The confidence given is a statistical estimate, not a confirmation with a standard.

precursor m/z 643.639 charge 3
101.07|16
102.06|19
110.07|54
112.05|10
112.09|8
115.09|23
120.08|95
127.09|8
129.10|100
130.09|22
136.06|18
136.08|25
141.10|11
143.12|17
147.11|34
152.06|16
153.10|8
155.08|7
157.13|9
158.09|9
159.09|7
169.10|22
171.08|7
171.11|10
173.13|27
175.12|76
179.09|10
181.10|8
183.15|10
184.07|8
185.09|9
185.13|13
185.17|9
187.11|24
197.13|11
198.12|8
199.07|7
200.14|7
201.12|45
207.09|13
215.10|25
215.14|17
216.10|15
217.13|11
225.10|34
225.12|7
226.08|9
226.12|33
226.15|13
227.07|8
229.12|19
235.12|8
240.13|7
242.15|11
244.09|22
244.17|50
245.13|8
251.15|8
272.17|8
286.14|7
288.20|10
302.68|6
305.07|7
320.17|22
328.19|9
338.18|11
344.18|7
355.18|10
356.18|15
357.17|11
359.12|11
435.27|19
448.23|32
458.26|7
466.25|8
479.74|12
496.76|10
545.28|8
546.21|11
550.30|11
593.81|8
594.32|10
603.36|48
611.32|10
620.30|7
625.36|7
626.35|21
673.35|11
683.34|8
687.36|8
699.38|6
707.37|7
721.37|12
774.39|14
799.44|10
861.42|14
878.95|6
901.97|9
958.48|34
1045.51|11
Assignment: S(ph)HLQPQLSPSSHDFLR
Estimated probability: 85%
Next best: SHLQPQLS(ph)PSSHDFLR, probability 15%
Mods: phosphorylation on S1
Molecular formula: C81H126N25O28P
Theoretical neutral mass: 1927.8942 Da
Intensity explained: 31%
Protein match: Mitogen activated protein kinase kinase 2 (mek-2, V5ILY0)
Location: 351-366
Organism: Neurospora crassa
Neutral mass: 1927.895 Da
Fragment ions (top candidate): imm Q = 101.07; imm H = 110.07; imm R-NH3 = 112.09; imm F = 120.08; y1-NH3 = 158.09; y1 = 175.12; b2-H3PO4 = 207.09; y2 = 288.20; b2 = 305.07; b3-H3PO4 = 320.17; y5(2+) = 344.18; y3 = 435.27; b4-H3PO4 = 448.23; y8(2+) = 479.74; b5-H3PO4 = 545.28; b4 = 546.21; y4 = 550.30; b6-H3PO4 = 673.35; y12-H2O(2+) = 683.34; y5 = 687.36; y6 = 774.39; y7 = 861.42; y8 = 958.48; y9 = 1045.51

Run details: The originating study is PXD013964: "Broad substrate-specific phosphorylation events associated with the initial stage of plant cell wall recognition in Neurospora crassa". Biological source: Neurospora crassa. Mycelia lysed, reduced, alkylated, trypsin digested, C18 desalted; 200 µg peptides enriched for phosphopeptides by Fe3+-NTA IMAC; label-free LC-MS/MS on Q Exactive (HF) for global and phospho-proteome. enzyme=trypsin.